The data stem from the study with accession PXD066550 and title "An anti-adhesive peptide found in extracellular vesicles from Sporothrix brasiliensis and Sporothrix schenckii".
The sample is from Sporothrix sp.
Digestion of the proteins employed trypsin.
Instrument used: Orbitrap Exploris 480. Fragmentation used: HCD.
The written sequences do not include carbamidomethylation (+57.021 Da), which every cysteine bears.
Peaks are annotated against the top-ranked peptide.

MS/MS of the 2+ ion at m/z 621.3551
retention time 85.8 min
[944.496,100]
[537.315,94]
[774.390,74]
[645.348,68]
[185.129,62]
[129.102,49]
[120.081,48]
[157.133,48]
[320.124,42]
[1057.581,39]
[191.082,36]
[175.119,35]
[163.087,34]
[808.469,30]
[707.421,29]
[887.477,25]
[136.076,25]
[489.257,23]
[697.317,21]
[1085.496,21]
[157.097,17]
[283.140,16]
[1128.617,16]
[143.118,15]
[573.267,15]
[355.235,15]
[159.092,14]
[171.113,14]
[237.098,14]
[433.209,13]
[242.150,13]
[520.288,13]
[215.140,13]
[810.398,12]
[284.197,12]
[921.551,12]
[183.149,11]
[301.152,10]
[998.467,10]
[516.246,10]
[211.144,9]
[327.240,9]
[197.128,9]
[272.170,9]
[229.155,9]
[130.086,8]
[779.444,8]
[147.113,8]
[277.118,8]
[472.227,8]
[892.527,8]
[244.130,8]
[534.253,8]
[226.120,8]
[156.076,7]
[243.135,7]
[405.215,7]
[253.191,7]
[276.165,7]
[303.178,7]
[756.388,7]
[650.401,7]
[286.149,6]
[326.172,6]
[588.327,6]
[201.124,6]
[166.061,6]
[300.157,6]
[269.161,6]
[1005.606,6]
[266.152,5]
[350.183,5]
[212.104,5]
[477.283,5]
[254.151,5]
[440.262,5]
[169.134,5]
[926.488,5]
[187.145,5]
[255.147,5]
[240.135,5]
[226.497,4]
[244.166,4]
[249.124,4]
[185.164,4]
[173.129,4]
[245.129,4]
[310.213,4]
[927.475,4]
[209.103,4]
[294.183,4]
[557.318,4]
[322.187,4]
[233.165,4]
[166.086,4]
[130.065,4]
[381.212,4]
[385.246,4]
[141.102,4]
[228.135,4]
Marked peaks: 175.119 y1+ +R, 303.178 y2+ +Q, 489.257 y3+ +W, 588.327 y4+ +V, 645.348 y5+ +G, 774.390 y6+ +E, 887.477 y7+ +L, 944.496 y8+ +G, 1057.581 y9+ +L, 1128.617 y10+ +A, 185.129 b2+ +LA, 355.235 b4+ +LG, 286.149 y2-NH3+, 472.227 y3-NH3+, 926.488 y8-H2O+, 927.475 y8-NH3+, 520.288 y9-H2O++, 157.133 a2+, 327.240 a4+, 242.150 internal-ALG, 284.197 internal-LGL, 300.157 internal-GLE, 159.092 immonium W
ID: LALGLEGVWQR
Estimated probability: 0.99
Share of listed intensity explained: 40%; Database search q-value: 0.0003; Precursor neutral mass: 1240.696 Da; Stretches of unproven order: none